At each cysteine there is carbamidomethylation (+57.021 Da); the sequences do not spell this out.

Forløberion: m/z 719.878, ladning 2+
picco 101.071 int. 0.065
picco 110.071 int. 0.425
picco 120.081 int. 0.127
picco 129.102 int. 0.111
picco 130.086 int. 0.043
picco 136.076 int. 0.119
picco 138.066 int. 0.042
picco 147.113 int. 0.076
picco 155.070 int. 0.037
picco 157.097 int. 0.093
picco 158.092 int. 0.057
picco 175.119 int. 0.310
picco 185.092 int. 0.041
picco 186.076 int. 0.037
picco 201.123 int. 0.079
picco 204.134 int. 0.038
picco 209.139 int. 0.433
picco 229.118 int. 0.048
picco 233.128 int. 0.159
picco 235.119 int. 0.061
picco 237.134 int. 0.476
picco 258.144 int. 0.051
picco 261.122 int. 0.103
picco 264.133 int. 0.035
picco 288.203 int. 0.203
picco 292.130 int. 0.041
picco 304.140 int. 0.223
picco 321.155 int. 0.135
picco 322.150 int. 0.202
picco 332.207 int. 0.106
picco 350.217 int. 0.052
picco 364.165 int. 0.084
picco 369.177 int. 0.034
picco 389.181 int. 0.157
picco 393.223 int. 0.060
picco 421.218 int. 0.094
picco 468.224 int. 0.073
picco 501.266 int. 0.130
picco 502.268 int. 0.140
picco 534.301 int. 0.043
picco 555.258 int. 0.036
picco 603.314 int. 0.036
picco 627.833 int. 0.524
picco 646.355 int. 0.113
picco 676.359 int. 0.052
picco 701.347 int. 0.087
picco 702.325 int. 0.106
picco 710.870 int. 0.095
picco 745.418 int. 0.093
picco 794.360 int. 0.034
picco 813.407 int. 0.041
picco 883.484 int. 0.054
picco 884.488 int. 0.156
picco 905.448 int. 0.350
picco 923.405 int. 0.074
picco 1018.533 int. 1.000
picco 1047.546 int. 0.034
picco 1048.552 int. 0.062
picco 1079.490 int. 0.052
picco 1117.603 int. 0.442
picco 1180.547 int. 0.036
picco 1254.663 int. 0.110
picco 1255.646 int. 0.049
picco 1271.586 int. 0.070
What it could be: {"SPHVLCVTQQ(deam)LR": "65%", "SPHVLCVTQ(deam)QLR": "30%"}
Positional isomers that this scan does not fully resolve.
Protein: Zona pellucida-binding protein 1 (ZPBP, Q9BS86)
Location: 80-91
Protein's organism: Homo sapiens
Peaks accounted for, assuming the first: 101.071 -> imm Q | 110.071 -> imm H | 157.097 -> a2 | 158.092 -> y1-17 | 175.119 -> y1 | 185.092 -> b2 | 201.123 -> int VT | 209.139 -> int HV-28 | 235.119 -> int PH | 237.134 -> int HV | 288.203 -> y2 | 304.140 -> b3-18 | 322.150 -> b3 | 350.217 -> int HVL | 393.223 -> a4 | 421.218 -> b4 | 534.301 -> b5 | 627.833 -> y10^2 | 646.355 -> y5 | 676.359 -> y11^2 | 710.870 -> prec-18^2 | 745.418 -> y6 | 905.448 -> y7 | 1018.533 -> y8 | 1117.603 -> y9 | 1254.663 -> y10

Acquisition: Source species: Homo sapiens. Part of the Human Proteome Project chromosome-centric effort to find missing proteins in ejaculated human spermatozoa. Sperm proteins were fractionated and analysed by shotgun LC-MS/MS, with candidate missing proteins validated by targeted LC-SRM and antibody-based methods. Recorded for this sample: material: ejaculated spermatozoa. The enzyme used for digestion was trypsin. Precursor fragmentation: HCD.